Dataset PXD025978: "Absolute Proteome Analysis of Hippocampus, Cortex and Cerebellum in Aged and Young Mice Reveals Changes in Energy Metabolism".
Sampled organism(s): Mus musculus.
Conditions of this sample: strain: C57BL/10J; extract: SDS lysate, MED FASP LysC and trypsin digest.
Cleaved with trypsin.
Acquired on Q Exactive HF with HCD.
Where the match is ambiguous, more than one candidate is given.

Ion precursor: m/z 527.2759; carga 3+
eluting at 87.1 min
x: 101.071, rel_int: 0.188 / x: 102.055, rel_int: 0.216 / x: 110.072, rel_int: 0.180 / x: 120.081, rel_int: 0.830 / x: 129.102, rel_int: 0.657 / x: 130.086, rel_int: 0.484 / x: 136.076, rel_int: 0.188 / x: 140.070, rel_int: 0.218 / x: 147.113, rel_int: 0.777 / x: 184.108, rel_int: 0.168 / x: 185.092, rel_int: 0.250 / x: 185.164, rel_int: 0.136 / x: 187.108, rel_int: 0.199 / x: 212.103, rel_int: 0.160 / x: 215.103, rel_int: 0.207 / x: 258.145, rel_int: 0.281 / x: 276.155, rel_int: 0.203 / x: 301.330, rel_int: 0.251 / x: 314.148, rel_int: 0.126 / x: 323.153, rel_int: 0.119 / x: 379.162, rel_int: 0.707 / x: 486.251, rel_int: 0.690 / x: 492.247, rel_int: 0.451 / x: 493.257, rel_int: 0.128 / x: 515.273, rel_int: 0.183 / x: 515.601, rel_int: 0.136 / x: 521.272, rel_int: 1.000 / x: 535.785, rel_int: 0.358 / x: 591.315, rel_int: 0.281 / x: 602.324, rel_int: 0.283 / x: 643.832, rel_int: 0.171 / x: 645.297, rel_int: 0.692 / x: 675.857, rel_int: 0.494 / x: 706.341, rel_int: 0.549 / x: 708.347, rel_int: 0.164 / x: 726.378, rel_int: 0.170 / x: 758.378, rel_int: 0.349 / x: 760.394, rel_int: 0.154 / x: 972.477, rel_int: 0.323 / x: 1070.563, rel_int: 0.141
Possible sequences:
* QTFERLVDVICEK (firm)
Mods: none
Formula: C69H114N18O22S
Monoisotopic mass: 1578.8076 Da
Mass error: -1.1 ppm
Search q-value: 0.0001
Protein's organism: Mus musculus
Order not shown by the fragments: E4-V7
Assignments:
m/z 101.07: a1
m/z 102.06: immonium E
m/z 120.08: immonium F
m/z 129.10: y1-H2O
m/z 130.09: y1-NH3
m/z 147.11: y1
m/z 187.11: internal VD-CO
m/z 212.10: b2-H2O
m/z 215.10: internal VD
m/z 258.15: y2-H2O
m/z 276.16: y2
m/z 323.15: b5-NH3++
m/z 379.16: y3
m/z 486.25: b8-H2O++
m/z 492.25: y4
m/z 521.27: precursor-H2O+++
m/z 535.79: b9-H2O++
m/z 591.32: y5
m/z 602.32: y10++
m/z 643.83: b11-H2O++
m/z 645.30: b5-NH3
m/z 675.86: y11++
m/z 706.34: y6
m/z 708.35: b12-H2O++
m/z 726.38: y12++
m/z 758.38: b6-NH3
m/z 972.48: b8-NH3
m/z 1070.56: b9-H2O